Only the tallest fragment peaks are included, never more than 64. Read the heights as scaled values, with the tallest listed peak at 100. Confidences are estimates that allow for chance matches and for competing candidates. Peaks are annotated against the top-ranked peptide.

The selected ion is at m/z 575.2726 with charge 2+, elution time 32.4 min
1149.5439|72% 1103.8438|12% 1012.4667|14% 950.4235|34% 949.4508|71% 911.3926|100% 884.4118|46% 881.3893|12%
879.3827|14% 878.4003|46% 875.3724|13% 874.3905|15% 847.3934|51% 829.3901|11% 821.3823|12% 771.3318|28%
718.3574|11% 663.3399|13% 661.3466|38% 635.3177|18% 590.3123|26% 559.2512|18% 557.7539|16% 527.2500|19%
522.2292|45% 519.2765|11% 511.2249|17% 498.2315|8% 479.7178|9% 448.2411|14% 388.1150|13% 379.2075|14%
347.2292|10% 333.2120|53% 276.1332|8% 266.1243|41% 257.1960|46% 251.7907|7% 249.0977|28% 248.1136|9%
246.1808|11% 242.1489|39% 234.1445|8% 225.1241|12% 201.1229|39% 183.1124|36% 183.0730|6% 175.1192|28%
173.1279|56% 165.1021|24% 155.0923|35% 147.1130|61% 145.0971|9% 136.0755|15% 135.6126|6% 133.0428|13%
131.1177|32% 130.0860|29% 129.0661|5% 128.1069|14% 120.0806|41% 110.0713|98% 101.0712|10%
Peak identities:
| m/z | ion |
|---|---|
| 147.11 | y1 |
| 246.18 | y2 |
| 333.21 | y3 |
| 448.24 | y4 |
| 771.33 | y6 |
| 884.41 | y7 |
| 1012.47 | y8 |
| 266.12 | b2 |
| 379.21 | b3 |
| 130.09 | y1-17 |
| 498.23 | y8-17^2 |
| 248.11 | b2-18 |
| 249.10 | b2-17 |
| 101.07 | imm Q |
| 110.07 | imm H |
| 133.04 | imm C(cam) |
| 136.08 | imm Y |
First choice: HQIYC[Carbamidomethyl]N[Deamidated]SVK
Confidence: confident, 99%
PTMs: carbamidomethylation on C5 and deamidation on N6 | Chemical formula: C49H76N14O16S | Matched intensity: 29% | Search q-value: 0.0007 | From protein: Caldesmon-related protein (Crtp, Q9U484) | Species: Drosophila melanogaster | Measured neutral mass: 1148.531 Da | Order not shown by the fragments: Y4-C5

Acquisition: Organism of origin: Drosophila melanogaster. Enzyme: trypsin. MS used: Q Exactive.